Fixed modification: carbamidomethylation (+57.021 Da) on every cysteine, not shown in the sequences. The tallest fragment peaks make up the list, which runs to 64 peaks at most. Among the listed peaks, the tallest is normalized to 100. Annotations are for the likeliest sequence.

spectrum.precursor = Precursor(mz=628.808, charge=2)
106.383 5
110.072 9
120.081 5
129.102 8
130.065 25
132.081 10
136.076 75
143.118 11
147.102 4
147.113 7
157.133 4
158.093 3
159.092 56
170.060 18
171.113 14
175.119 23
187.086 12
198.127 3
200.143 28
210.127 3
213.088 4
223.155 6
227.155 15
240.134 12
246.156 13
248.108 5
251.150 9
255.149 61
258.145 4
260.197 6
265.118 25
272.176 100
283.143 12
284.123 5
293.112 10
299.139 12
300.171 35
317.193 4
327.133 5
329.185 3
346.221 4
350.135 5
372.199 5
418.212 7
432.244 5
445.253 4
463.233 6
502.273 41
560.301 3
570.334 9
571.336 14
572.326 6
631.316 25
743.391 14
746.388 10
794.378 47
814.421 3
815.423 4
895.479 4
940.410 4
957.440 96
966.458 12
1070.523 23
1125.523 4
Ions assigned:
175.12	y(1)
246.16	y(2)
317.19	y(3)
445.25	y(4)
502.27	y(5)
631.32	y(6)
794.38	y(7)
957.44	y(8)
1070.52	y(9)
300.17	b(2)
463.23	b(3)
158.09	y(1)-17
272.18	a(2)
299.14	internal YY-28
327.13	internal YY
136.08	immonium Y
159.09	immonium W
Plausible peptides:
  WLYYEGQAAR | 0.99
Mods: none
Elemental formula: C59H81N15O16
Bond coverage: 9 of 9
Measured neutral mass: 1255.601 Da
Residues the ladder does not order: none
Looks chimeric with: YEGYWQGDLK, 2+, precursor 629.79. Ions: y(1) 147.11, y(2) 260.20, b(2) 293.11, b(3) 350.14, y(4) 432.24, y(5) 560.30, y(6) 746.39

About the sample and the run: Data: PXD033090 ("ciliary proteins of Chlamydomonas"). Source organism: Chlamydomonas reinhardtii. Experimental condition: strain: 21gr (CC-1690, mt+); genotype: wild type; material: cilia. Cleaved with trypsin. Which instrument and fragmentation? Q Exactive HF and HCD.